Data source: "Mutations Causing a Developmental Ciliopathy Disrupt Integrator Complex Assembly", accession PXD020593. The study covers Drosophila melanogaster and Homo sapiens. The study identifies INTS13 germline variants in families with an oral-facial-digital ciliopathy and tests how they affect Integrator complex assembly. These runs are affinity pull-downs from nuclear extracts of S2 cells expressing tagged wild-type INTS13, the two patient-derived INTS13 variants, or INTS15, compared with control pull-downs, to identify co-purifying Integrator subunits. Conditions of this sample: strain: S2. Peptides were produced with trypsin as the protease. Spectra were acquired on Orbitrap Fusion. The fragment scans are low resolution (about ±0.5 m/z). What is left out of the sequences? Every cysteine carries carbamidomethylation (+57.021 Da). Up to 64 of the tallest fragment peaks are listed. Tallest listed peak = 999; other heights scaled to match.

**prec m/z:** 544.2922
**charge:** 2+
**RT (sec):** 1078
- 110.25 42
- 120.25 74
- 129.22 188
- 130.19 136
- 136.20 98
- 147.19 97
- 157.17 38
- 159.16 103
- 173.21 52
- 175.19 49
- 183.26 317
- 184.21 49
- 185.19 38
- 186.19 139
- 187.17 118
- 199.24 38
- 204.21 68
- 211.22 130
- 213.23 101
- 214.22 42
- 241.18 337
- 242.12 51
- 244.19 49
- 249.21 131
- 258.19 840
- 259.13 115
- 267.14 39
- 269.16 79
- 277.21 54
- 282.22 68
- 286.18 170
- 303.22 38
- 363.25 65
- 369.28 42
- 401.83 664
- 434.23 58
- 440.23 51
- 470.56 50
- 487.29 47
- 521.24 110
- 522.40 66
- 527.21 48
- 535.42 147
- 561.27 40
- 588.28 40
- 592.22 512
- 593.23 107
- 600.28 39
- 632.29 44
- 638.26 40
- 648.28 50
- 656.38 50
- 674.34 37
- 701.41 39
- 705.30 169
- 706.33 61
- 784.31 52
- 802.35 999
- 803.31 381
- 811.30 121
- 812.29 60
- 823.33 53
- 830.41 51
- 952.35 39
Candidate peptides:
1. WVPIASASEK (confident, 99%)
Mods: none; Formula: C50H78N12O15; Monoisotopic mass: 1086.5710 Da; Intensity explained: 53%; Bond coverage: 7 of 9; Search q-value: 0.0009; Organism: Drosophila melanogaster; Precursor neutral mass: 1086.570 Da; Residues whose order the peaks leave open: W1-V2, S8-E9
Peak assignments:
802.35,y8
258.19,a2
401.83,y8²⁺
592.22,y6
803.31,y8 iso1
286.18,b2
705.30,y7
535.42,precursor-H2O²⁺
521.24,y5
593.23,y6 iso1
147.19,y1
363.25,y3
706.33,y7 iso1
434.23,y4